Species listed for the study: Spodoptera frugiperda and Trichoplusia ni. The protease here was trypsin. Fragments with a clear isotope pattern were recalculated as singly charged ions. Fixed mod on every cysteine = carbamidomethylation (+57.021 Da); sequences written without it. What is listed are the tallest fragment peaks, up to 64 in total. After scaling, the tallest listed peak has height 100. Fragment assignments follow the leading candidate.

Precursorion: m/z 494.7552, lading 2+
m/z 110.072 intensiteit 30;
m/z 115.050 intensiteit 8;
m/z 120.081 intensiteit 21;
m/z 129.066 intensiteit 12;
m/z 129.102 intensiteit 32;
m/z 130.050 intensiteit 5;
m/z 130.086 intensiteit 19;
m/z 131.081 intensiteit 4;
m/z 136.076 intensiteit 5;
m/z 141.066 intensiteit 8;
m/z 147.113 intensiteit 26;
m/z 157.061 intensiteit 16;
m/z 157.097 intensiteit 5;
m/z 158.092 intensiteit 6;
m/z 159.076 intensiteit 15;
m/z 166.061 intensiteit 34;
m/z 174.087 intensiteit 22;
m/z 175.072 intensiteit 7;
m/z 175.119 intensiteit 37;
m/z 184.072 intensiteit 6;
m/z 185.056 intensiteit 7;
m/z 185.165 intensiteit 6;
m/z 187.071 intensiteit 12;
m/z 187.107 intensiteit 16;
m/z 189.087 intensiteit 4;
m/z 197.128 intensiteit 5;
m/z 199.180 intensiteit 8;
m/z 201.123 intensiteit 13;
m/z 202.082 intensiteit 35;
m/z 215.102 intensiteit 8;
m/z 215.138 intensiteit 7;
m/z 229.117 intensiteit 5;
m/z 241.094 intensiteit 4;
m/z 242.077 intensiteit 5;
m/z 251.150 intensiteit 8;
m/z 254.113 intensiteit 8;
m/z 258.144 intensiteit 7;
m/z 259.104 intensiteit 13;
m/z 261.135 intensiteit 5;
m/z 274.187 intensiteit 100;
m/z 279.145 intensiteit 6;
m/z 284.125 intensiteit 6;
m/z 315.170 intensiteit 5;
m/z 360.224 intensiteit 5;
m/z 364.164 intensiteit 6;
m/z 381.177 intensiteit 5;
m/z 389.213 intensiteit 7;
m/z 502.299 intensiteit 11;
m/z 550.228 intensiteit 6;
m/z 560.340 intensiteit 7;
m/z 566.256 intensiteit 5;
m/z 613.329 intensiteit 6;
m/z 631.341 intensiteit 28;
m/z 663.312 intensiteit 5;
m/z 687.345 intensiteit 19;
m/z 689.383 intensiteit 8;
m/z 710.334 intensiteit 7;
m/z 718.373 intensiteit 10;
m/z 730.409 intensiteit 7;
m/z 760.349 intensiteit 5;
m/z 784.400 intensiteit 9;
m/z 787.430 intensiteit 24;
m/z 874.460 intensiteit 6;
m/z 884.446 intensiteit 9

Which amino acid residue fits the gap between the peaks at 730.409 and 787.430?
Observed 57.021, residue mass 57.021, matched to glycine (G).

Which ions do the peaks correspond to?
129.102	internal GV-28
157.097	internal GV
158.092	y1-17
174.087	a2
175.119	y1
184.072	b2-18
185.056	b2-17
187.107	internal DV-28
201.123	internal VE-28
202.082	b2
215.102	internal DV
229.117	internal VE
241.094	b3-18
242.077	b3-17
259.104	b3
274.187	y2
389.213	y3
502.299	y4
613.329	y5-18
631.341	y5
730.409	y6
787.430	y7
874.460	y8

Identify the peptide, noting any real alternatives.
NSGVELDVR (high, 99%)

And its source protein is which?
Lipid storage droplets surface-binding protein 2 isoform X1 (LOC118269580, A0A2H1W2F2, Spodoptera frugiperda), residues 224 to 232 (shared; other genes: 1).

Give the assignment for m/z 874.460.
You are looking at y8 at m/z 874.460, which corresponds to the last 8 residues (SGVELDVR), charge 1+.